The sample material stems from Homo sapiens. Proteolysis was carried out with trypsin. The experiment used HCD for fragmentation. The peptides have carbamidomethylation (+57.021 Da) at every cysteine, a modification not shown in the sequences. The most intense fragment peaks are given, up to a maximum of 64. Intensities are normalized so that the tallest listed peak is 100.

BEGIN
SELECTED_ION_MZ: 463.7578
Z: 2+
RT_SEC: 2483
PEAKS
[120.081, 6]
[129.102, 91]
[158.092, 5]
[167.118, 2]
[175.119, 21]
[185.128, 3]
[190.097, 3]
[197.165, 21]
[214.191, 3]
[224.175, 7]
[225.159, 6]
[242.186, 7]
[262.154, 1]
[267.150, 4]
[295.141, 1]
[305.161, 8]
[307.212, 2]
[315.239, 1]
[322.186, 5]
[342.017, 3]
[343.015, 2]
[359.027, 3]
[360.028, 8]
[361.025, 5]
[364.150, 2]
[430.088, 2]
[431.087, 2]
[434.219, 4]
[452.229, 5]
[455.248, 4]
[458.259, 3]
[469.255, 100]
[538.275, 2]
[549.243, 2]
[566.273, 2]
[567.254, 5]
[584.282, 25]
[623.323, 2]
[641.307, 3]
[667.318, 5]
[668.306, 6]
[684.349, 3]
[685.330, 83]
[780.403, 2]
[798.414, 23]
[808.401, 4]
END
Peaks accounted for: y1 +R = 175.12; y2 +F = 322.19; y3 +F = 469.26; y4 +N(+0.98) = 584.28; y5 +T = 685.33; y6 +I = 798.41; b2 +KI = 242.19; b4 +TN(+0.98) = 458.26; y1-NH3 = 158.09; y2-NH3 = 305.16; y3-NH3 = 452.23; y4-H2O = 566.27; y4-NH3 = 567.25; y5-H2O = 667.32; y5-NH3 = 668.31; y6-H2O = 780.40; b2-H2O = 224.18; b2-NH3 = 225.16; a2 = 214.19; a3 = 315.24; p-NH3++ = 455.25; int FF-CO = 267.15; int FF = 295.14; int TN(+0.98)F = 364.15; imm F = 120.08
Plausible peptides:
* KITN(+0.98)FFR	confident
Modified residues: deamidation on N4 | Elemental formula: C44H67N11O11 | Calculated monoisotopic mass: 925.5022 Da | Mass error: -1.2 ppm | Matched intensity: 67% | From protein: Caspase-3 (CASP3, P42574) | Protein positions: 138-144 | Organism: Homo sapiens